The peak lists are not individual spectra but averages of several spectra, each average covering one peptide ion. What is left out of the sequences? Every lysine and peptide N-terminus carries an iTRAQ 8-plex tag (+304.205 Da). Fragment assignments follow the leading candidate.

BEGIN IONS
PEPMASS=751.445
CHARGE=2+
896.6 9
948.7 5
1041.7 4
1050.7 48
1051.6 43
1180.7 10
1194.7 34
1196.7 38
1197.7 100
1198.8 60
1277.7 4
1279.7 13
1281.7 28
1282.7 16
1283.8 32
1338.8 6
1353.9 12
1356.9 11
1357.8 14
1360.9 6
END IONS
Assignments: {"1050.7": "y7"}
Top candidate: FTGELAQK - 90%
Explained intensity: 10%; Stretches of unproven order: T2-K8

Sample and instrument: The sample was prepared from Arabidopsis thaliana. Tandem mass spectra were obtained by CID. Fragment m/z values are accurate only to about 0.5.